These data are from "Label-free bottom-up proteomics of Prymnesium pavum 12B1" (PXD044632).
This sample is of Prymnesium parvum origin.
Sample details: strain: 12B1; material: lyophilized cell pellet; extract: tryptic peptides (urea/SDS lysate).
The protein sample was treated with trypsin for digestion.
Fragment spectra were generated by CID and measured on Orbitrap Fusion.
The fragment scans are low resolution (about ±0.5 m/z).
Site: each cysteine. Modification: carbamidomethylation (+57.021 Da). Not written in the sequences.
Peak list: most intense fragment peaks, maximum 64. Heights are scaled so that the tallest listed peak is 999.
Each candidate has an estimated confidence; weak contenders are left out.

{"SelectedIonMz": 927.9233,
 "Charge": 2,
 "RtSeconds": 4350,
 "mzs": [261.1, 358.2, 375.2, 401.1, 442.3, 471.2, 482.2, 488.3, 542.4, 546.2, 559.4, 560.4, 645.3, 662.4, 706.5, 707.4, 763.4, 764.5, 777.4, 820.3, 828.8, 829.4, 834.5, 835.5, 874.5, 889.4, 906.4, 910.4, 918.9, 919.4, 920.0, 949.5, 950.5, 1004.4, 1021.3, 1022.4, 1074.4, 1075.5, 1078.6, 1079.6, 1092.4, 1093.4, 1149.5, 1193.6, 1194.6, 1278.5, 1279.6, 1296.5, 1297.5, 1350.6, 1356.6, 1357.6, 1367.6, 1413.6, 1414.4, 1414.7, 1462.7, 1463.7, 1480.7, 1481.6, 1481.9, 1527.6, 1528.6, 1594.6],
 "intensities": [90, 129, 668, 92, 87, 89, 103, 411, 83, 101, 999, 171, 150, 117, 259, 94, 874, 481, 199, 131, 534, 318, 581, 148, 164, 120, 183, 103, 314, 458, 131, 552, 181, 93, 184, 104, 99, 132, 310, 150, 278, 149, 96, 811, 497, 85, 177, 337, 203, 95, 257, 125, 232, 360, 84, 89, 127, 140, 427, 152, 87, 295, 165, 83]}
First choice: VVENGYDEDAGFAINGGK
How sure: 0.99
Molecular formula: C80H119N21O30
Theoretical neutral mass: 1853.8432 Da
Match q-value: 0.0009
Taxon: Prymnesium parvum
Precursor neutral mass: 1853.832 Da
Cleavage: one end was not made by the enzyme
Peak identities: {"y3": 261.1, "y4-NH3": 358.2, "y4": 375.2, "b4": 442.3, "a5 or y5-NH3": 471.2, "b5-NH3": 482.2, "y5": 488.3, "y6-NH3": 542.4, "y6": 559.4, "y6 isotope": 560.4, "b6-NH3": 645.3, "b6": 662.4, "y7": 706.5, "y8": 763.4, "y8 isotope": 764.5, "b7": 777.4, "y16++": 828.8, "y9": 834.5, "y9 isotope": 835.5, "b8-NH3": 889.4, "b8": 906.4, "precursor-H2O++": 918.9, "y10": 949.5, "y10 isotope": 950.5, "b9-NH3": 1004.4, "b9": 1021.3, "b9 isotope": 1022.4, "b10-H2O": 1074.4, "b10-NH3": 1075.5, "y11": 1078.6, "y11 isotope": 1079.6, "b10": 1092.4, "b10 isotope": 1093.4, "b11": 1149.5, "y12": 1193.6, "y12 isotope": 1194.6, "b12-H2O": 1278.5, "b12-NH3": 1279.6, "b12": 1296.5, "b12 isotope": 1297.5, "b13-NH3": 1350.6, "y13": 1356.6, "y13 isotope": 1357.6, "b13": 1367.6, "y14": 1413.6, "b14-H2O": 1462.7, "b14-NH3": 1463.7, "b14": 1480.7, "b14 isotope": 1481.6, "y15": 1527.6, "y15 isotope": 1528.6, "b15": 1594.6}